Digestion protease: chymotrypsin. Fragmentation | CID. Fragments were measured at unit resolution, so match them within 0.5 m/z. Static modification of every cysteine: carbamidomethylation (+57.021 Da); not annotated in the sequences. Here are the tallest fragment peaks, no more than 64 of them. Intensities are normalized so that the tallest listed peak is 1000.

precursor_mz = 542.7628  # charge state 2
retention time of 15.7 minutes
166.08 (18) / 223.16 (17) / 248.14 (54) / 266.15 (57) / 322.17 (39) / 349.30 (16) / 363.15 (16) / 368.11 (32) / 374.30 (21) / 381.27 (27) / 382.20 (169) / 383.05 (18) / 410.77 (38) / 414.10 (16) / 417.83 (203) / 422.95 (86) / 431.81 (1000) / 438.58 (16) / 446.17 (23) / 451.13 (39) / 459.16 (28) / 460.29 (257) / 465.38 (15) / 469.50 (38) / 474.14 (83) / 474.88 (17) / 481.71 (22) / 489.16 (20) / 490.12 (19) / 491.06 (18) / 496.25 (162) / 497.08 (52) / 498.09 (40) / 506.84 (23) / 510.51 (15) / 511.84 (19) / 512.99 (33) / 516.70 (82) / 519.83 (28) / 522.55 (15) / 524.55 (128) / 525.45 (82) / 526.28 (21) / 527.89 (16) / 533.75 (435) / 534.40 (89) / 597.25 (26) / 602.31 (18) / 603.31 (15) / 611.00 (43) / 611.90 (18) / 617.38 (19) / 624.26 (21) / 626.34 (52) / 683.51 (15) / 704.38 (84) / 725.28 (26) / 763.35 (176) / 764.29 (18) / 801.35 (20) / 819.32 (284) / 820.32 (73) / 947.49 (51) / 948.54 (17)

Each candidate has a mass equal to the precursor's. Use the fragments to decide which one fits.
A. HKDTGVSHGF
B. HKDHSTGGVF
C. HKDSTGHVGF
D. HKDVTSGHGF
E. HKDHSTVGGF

C
Matched b and y ion counts: 13 for A, 13 for B, 17 for C, 12 for D and 10 for E.

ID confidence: 99%
Peak annotations: 166.08: y1, 223.16: y2, 248.14: b2-H2O, 266.15: b2, 322.17: y3, 381.27: b3, 382.20: b7++, 431.81: b8++, 451.13: b4-NH3, 459.16: y4, 460.29: b9++, 474.14: y9++, 533.75: prec-H2O++, 626.34: b6, 704.38: y7, 763.35: b7, 764.29: b7 iso1, 801.35: y8-H2O, 819.32: y8, 820.32: y8 iso1, 947.49: y9, 948.54: y9 iso1